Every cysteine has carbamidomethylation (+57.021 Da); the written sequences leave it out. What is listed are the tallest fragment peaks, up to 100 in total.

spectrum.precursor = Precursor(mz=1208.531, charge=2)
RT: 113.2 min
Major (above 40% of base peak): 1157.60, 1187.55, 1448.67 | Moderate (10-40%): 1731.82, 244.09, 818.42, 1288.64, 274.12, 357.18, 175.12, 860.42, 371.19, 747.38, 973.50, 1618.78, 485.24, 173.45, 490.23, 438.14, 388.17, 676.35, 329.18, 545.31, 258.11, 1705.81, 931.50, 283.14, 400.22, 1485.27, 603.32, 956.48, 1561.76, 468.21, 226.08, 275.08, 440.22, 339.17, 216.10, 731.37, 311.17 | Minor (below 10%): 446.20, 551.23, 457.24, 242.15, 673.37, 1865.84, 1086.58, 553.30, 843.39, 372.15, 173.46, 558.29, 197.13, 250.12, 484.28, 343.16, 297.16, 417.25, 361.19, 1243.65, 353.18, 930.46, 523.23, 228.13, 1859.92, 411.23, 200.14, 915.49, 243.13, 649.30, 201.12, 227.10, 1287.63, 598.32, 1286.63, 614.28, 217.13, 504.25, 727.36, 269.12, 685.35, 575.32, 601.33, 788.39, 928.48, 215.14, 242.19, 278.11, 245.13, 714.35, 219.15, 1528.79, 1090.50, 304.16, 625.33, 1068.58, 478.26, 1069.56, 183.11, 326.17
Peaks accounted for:
- y1+ +R, 175.12
- y2+ +E, 304.16
- y3+ +L, 417.25
- y5+ +GA, 545.31
- y6+ +M, 676.35
- y7+ +A, 747.38
- y8+ +A, 818.42
- y9+ +I, 931.50
- y11+ +PE, 1157.60
- y12+ +M, 1288.64
- y13+ +C, 1448.67
- y14+ +L, 1561.76
- y15+ +G, 1618.78
- y16+ +S, 1705.81
- y17+ +C, 1865.84
- b2+ +LC, 274.12
- b3+ +N, 388.17
- b4+ +Y, 551.23
- y3-NH3+, 400.22
- a4+, 523.23
- int(GAL), 242.15
- int(GALE), 371.19
- int(PEIA), 411.23
- int(CNY), 438.14
ID: LCNYCSGLCMPEIAAMGALER
ID confidence: confident
Modified residues: only the fixed ones; Formula: C99H162N28O32S5; Calculated mass: 2415.0514 Da; Share of listed intensity explained: 38%; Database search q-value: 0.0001; Source protein: Lysine 5,6-aminomutase alpha subunit (FN1863, Q8RHX7); Residues: 233-253; Measured neutral mass: 2415.047 Da

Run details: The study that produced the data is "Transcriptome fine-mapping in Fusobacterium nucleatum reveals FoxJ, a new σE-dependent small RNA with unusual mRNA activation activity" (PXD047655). This sample is of Fusobacterium nucleatum subsp. nucleatum ATCC 23726 origin. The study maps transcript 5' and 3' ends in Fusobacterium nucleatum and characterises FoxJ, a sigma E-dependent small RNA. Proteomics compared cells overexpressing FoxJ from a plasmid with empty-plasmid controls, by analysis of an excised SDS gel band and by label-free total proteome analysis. Sample details: strain: ATCC 23726; material: cells; genome: NZ_CP028109.1. Protease used: trypsin. Measured on Orbitrap Fusion (HCD).